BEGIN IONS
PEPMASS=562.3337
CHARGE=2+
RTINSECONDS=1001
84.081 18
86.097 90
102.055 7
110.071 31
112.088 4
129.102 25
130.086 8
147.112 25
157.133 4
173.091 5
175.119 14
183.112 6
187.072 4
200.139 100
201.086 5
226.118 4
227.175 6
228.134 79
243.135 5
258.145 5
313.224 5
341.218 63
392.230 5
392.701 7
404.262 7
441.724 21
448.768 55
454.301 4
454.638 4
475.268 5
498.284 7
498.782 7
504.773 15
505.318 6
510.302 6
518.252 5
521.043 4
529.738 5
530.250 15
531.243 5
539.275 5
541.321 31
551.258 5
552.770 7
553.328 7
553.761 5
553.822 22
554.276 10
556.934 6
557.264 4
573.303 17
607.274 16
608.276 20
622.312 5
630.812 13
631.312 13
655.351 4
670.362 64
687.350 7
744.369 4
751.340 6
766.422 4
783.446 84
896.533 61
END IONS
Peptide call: NLLIEHTRK (0.99)
Chemical formula: C49H86N16O14; Calculated mass: 1122.6509 Da; Precursor error: +1.7 ppm; Bonds covered: 7 of 8; Taxon: Homo sapiens; Precursor neutral mass: 1122.653 Da
Peak assignments: Imm-K-NH3 at 84.081, Imm-L/I at 86.097, Imm-E at 102.055, Imm-H at 110.071, Imm-R-NH3 at 112.088, y(1)-H2O at 129.102, y(1)-NH3 at 130.086, y(1) at 147.112, a(2) at 200.139, int(LL) at 227.175, b(2) at 228.134, int(IE) at 243.135, a(3) at 313.224, b(3) at 341.218, y(6)^2 at 392.230, y(3) at 404.262, y(7)^2 at 448.768, b(4) at 454.301, y(8)^2 at 505.318, y(4) at 541.321, precursor-H2O^2 at 553.328, precursor-NH3^2 at 553.822, y(5) at 670.362, y(6)-NH3 at 766.422, y(6) at 783.446, y(7) at 896.533

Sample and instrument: Organism: Homo sapiens. Conditions of this sample: strain: U2OS; treatment: hydroxyurea; time: 2 h; extract: His10-SUMO-2 conjugate purification (denaturing). Peptides were generated by digestion with trypsin. MS/MS fragmentation: HCD.